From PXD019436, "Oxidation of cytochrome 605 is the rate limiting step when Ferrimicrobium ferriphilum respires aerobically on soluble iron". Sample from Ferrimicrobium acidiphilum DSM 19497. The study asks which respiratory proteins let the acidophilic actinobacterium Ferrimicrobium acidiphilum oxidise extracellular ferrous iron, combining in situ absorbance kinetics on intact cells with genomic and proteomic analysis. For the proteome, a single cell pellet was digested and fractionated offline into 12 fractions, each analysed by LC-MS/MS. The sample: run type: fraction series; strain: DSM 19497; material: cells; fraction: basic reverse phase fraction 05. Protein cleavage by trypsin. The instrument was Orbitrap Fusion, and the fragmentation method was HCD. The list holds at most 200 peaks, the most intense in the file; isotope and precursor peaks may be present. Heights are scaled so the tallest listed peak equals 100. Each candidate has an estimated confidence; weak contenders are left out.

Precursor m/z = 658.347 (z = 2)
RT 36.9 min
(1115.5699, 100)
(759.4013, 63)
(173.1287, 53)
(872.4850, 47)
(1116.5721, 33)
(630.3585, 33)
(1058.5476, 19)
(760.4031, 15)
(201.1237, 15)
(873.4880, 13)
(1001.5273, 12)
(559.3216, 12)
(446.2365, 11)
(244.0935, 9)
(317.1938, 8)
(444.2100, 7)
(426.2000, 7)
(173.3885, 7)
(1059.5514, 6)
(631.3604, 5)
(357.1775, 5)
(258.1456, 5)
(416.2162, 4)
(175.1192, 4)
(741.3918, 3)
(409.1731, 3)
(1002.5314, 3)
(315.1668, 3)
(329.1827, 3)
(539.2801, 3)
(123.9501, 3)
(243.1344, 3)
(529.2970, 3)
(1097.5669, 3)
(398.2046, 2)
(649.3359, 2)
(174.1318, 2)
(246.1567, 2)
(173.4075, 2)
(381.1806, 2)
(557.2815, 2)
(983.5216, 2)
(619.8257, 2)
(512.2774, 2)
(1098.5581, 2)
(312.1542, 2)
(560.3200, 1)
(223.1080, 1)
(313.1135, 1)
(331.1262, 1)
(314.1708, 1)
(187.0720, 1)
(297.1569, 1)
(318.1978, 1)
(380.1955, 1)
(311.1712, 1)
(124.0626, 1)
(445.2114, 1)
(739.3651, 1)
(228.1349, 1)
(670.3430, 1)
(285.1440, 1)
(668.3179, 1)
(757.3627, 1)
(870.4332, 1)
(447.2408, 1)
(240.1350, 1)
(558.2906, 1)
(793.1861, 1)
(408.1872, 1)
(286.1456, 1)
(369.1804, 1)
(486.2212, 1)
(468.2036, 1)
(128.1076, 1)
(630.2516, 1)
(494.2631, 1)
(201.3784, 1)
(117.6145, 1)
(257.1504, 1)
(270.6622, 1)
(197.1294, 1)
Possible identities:
  SLGGEIEALEAAR, 99%
PTMs: none
Elemental formula: C55H94N16O21
Matched intensity: 90%
Bonds covered: 11 of 12
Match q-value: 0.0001
Source protein: Ribosome-binding ATPase YchF (ychF, A0A0D8FXZ4)
Protein positions: 152-164
Taxon: Ferrimicrobium acidiphilum
Observed mass: 1314.679 Da
Residues the ladder does not order: S1-L2
Peak assignments:
175.1192: y1 +R
246.1567: y2 +A
317.1938: y3 +A
446.2365: y4 +E
559.3216: y5 +L
630.3585: y6 +A
759.4013: y7 +E
872.4850: y8 +I
1001.5273: y9 +E
1058.5476: y10 +G
1115.5699: y11 +G
201.1237: b2 +SL
258.1456: b3 +G
315.1668: b4 +G
444.2100: b5 +E
741.3918: y7-H2O
983.5216: y9-H2O
1097.5669: y11-H2O
240.1350: b3-H2O
297.1569: b4-H2O
426.2000: b5-H2O
539.2801: b6-H2O
739.3651: b8-H2O
173.1287: a2
416.2162: a5
649.3359: precursor-H2O(2+)
187.0720: int. GE
228.1349: int. LGG
243.1344: int. EI
244.0935: int. GGE
314.1708: int. IEA
357.1775: int. LGGE
174.1318: a2 iso1
318.1978: y3 iso1
445.2114: b5 iso1
447.2408: y4 iso1
560.3200: y5 iso1
631.3604: y6 iso1
760.4031: y7 iso1
873.4880: y8 iso1
1002.5314: y9 iso1
1059.5514: y10 iso1
1116.5721: y11 iso1